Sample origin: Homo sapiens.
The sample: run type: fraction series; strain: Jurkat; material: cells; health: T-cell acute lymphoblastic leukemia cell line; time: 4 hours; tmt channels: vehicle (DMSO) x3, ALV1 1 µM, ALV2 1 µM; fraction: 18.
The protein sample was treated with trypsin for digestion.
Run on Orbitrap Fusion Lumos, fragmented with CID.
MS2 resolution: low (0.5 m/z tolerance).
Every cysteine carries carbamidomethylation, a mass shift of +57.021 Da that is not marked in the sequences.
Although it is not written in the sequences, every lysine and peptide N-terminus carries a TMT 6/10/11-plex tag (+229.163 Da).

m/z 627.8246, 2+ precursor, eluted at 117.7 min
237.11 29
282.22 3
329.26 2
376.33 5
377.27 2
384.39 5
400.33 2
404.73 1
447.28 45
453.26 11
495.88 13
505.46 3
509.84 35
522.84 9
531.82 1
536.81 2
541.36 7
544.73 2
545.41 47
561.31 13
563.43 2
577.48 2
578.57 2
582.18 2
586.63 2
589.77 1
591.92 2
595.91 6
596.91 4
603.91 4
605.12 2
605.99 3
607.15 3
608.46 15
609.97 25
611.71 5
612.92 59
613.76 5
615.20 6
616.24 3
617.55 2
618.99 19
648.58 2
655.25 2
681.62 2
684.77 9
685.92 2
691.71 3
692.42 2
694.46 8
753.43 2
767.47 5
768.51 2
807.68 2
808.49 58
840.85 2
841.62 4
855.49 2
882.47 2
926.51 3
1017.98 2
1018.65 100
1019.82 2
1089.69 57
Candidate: VAYMNPIAM(ox), 0.99
Modified residues: oxidation on M9 | Intensity explained: 56% | Measured neutral mass: 1253.635 Da
Fragment matches: 237.11: y2, 447.28: y4, 545.41: b3-18, 561.31: y5, 563.43: b3, 618.99: prec-18^2+, 694.46: b4, 808.49: b5, 926.51: y8, 1018.65: b7, 1019.82: b7 13C, 1089.69: b8